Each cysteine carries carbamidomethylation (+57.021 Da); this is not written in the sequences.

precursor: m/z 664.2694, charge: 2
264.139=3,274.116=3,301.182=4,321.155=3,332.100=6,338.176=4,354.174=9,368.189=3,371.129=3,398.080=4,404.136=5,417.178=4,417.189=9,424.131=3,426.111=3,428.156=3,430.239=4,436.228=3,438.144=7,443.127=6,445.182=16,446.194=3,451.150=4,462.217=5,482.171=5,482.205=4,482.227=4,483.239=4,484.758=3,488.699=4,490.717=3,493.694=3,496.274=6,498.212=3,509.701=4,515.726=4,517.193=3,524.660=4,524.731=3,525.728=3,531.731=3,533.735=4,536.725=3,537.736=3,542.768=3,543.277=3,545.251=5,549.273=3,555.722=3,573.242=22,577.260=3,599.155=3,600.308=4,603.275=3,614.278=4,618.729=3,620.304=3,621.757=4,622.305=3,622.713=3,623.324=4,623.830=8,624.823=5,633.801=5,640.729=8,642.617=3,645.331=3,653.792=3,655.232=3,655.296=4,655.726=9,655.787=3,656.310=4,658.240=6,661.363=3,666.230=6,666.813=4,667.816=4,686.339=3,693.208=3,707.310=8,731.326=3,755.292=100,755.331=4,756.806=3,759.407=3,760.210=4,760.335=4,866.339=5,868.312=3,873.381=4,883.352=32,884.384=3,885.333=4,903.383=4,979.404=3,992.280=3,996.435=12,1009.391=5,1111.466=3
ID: GGGCLQPCCYR
Confidence: 99%
Mods: only the fixed ones
Theoretical neutral mass: 1326.5267 Da
Mass error: -1.9 ppm
Matched intensity: 40%
Cleavages seen: 6 of 10
Peptide ends: one end was not made by the enzyme
Order taken from the database: G1-C4, Y10-R11
Assignments: 755.292 y5 | 883.352 y6 | 573.242 b6 | 445.182 b5 | 996.435 y7 | 417.189 a5 | 332.100 b4 | 658.240 y4 | 545.251 a6 | 338.176 y2 | 321.155 y2-NH3 | 498.212 y3 | 979.404 y7-NH3

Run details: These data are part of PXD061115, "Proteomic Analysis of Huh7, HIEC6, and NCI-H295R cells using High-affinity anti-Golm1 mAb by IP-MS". The sample originates from Homo sapiens. Sample conditions: strain: HIEC-6; treatment: control IgG pull-down; extract: immunoprecipitation. The proteins underwent trypsin digestion. Instrument used: Bruker Daltonics timsTOF series.